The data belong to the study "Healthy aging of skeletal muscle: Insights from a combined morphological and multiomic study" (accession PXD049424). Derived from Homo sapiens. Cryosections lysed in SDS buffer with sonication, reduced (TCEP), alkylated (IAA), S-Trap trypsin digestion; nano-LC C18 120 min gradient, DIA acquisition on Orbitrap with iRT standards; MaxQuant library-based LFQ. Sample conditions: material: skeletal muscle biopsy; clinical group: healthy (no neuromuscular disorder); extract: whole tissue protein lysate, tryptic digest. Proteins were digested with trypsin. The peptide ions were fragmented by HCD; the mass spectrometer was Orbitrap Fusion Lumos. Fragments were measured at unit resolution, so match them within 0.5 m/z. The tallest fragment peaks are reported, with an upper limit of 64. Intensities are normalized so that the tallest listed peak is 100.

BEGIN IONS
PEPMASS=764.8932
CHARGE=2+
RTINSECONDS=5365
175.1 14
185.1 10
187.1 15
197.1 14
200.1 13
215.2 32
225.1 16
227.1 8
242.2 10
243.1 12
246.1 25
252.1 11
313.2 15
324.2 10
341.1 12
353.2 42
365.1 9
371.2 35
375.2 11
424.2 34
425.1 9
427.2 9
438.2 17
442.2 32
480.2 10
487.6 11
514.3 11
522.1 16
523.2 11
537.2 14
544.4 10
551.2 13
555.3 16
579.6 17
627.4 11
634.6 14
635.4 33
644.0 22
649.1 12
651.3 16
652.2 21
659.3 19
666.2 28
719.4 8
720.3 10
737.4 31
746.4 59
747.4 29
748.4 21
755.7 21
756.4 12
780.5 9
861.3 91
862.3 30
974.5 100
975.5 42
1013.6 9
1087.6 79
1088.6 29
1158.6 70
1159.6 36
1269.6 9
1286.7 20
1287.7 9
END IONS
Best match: ELQALIDSHFEAR (0.99)
Modified residues: none | Molecular formula: C67H105N19O22 | Mass error: +2.4 ppm | Share of listed intensity explained: 67% | Protein match: Troponin T, fast skeletal muscle (TNNT3, P45378) | Protein positions: 81-93 | Specificity: one end was not made by the enzyme
Peak assignments: y1 175.1, y2 246.1, y3 375.2, y4 522.1, y5 659.3, y6 746.4, y7 861.3, y8 974.5, y9 1087.6, y9++ 544.4, y10 1158.6, y11 1286.7, y11++ 644.0, b2 243.1, b3 371.2, b4 442.2, b5 555.3, y11-NH3 1269.6, b2-H2O 225.1, b3-H2O 353.2, b4-H2O 424.2, b5-H2O 537.2, b6-NH3 651.3, a2 215.2, y6 iso1 747.4, y7 iso1 862.3, y8 iso1 975.5, y9 iso1 1088.6, y10 iso1 1159.6, y11 iso1 1287.7